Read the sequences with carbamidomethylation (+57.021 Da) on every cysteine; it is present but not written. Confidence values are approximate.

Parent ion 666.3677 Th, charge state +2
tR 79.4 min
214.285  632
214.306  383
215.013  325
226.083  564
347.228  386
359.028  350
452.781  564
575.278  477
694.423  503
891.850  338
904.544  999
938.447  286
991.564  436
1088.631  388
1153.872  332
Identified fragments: y2 (347.228), y5 (694.423), y7 (904.544), y7^2 (452.781), y8 (991.564), y9 (1088.631), b2-H2O (226.083)
Best candidate: ENPSPLFSIK(lac)K
How sure: 0.75
Runners-up: ENPSPLFSIKK(lac) - 0.15
Too few site-determining ions to place the modification firmly.
Protein match: PHD and RING finger domain-containing protein 1 (PHRF1, Q9P1Y6); Protein's organism: Homo sapiens

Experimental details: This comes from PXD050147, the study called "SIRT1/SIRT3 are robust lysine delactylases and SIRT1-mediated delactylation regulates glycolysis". Sampled organism(s): Homo sapiens. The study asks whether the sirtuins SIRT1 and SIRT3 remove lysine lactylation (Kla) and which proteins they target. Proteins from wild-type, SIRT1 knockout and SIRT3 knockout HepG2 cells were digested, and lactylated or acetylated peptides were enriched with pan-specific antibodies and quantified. Sample conditions: strain: HepG2; material: cells; health: hepatoblastoma; genotype: SIRT1 knockout; extract: lysine lactylation peptide enrichment (pan anti-Kla). Enzyme: trypsin. Spectra were acquired by HCD fragmentation; the instrument was Q Exactive HF.